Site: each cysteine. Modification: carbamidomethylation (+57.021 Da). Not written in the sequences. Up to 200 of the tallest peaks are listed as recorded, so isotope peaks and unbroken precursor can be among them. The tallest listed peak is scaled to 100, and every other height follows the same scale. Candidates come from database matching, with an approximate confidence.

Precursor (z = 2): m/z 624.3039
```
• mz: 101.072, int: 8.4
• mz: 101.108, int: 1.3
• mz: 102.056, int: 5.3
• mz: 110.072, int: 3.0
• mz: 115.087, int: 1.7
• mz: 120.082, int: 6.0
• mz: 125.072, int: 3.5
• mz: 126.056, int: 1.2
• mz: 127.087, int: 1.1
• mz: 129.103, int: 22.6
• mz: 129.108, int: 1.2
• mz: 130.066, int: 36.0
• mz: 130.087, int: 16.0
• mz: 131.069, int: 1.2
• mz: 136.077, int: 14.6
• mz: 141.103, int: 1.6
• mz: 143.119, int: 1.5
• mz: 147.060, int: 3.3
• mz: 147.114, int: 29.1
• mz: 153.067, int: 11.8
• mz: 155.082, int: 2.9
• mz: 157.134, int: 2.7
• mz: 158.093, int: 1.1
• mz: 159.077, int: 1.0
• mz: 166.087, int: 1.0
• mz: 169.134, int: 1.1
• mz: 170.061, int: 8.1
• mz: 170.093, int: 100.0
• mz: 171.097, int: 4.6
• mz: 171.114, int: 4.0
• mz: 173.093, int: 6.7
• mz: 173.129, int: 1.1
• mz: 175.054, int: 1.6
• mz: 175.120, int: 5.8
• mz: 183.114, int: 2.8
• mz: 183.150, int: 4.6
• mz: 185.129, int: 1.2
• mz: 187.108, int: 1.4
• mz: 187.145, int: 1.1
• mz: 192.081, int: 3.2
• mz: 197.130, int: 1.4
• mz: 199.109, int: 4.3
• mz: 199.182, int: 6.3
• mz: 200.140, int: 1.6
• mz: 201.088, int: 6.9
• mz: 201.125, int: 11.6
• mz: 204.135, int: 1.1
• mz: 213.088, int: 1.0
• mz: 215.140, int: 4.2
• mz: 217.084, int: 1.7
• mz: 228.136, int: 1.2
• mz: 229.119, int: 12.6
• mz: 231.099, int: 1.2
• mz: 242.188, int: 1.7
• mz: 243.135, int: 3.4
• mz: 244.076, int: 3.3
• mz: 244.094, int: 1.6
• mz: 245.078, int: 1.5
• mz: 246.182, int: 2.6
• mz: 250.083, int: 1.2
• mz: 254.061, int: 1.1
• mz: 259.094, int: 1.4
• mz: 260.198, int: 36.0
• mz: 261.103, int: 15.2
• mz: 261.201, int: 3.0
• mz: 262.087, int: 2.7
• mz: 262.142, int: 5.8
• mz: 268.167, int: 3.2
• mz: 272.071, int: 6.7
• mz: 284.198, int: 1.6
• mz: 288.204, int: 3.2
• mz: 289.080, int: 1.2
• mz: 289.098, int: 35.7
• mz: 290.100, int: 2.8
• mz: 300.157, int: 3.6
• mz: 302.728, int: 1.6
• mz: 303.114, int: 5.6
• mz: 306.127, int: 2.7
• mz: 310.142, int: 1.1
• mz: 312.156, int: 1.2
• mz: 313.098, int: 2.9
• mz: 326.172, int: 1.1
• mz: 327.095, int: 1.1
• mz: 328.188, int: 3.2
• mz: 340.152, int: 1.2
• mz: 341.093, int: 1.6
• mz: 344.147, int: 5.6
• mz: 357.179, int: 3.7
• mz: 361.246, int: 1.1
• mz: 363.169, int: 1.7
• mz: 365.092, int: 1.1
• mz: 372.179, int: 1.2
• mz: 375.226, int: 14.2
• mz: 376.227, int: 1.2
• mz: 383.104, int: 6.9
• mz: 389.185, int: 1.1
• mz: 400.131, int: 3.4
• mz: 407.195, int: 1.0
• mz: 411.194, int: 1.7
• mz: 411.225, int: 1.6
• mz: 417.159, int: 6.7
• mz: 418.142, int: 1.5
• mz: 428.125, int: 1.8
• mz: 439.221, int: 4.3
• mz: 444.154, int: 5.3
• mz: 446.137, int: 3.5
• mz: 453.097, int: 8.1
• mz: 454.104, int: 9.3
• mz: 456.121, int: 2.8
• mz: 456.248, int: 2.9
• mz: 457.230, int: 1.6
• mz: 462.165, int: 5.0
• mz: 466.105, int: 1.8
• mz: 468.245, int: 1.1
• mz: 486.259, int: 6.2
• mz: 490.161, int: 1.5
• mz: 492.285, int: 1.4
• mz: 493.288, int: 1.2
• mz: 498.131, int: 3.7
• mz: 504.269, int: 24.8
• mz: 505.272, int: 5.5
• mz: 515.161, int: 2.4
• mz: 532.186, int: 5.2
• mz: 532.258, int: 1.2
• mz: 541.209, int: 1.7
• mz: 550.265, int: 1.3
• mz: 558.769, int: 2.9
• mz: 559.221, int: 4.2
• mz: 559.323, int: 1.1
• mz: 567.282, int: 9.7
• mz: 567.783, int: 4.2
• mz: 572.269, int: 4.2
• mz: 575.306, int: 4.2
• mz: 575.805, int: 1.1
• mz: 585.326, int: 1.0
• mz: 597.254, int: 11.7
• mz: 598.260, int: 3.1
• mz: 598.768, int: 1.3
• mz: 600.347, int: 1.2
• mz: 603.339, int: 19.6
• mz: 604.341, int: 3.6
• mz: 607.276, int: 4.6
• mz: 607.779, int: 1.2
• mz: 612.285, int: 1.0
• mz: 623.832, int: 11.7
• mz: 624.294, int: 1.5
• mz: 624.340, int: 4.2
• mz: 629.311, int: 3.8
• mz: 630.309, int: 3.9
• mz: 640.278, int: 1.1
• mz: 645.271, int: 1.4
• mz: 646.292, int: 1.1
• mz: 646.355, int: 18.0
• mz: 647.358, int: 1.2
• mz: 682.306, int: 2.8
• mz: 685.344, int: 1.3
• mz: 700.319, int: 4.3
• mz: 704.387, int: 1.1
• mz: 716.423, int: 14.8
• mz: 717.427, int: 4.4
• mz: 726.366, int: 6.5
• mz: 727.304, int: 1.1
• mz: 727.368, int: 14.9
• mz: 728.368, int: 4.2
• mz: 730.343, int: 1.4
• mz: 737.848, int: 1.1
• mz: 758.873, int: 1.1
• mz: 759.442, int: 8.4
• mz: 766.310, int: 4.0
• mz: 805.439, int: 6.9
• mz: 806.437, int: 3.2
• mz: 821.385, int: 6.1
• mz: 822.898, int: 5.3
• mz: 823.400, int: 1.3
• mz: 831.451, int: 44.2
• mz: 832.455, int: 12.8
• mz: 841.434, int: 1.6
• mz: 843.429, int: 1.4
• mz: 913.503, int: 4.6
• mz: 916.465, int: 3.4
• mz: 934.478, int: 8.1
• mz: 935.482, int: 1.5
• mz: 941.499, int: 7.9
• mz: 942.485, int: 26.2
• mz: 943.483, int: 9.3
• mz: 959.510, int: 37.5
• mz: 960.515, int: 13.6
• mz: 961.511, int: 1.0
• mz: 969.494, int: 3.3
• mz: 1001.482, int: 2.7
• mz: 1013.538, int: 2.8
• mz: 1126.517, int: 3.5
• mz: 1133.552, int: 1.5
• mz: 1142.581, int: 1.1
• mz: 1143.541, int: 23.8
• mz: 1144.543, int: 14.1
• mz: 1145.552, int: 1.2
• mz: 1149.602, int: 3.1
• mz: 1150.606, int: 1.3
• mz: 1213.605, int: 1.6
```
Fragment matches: y1 +K at 147.114, y2 +L at 260.198, y3 +D at 375.226, y4 +E at 504.269, y5 +V at 603.339, y6 +L at 716.423, y7 +D at 831.451, y8 +Q at 959.510, b2 +(+43.01)-NM at 289.098, b3 +Q at 417.159, b4 +D at 532.186, b5 +L at 645.271, y1-H2O at 129.103, y1-NH3 at 130.087, y2-H2O at 242.188, y4-H2O at 486.259, y5-H2O at 585.326, y8-H2O at 941.499, y8-NH3 at 942.485, b2-NH3 at 272.071, b3-NH3 at 400.131, b4-NH3 at 515.161, a2 at 261.103, int. DLV at 328.188, int. VED at 344.147, int. QDL at 357.179, int. QDLV at 456.248, int. DLVE at 457.230, Q immonium at 101.072, K immonium at 101.108, E immonium at 102.056, y2 isotope at 261.201, b2 isotope at 290.100, y3 isotope at 376.227, y4 isotope at 505.272, y5 isotope at 604.341, y6 isotope at 717.427, y7 isotope at 832.455, y8-NH3 isotope at 943.483, y8 isotope at 960.515, y8 2nd isotope at 961.511
Top hit: (+43.01)-NMQDLVEDLK (confidence 0.99)
Chemical formula: C51H86N14O20S
Calculated mass: 1246.5864 Da
Precursor error: +5.5 ppm
Backbone bonds with an ion: 8 of 9
Apparently also in the isolation window: VEAVNM(+15.99)AEGIIHDTETK, charge 3, m/z 624.98; its peaks: b2 at 229.119, b3 at 300.157, y6 at 730.343, y7 at 843.429, y9 at 1013.538, y10 at 1142.581, y11 at 1213.605

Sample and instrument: The sample comes from Homo sapiens. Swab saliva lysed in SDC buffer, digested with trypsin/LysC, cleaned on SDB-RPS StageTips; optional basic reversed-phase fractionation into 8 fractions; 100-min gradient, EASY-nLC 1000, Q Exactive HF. Recorded for this sample: material: saliva; clinical group: healthy; fraction: 1. Cleaved with trypsin. Precursor fragmentation: HCD.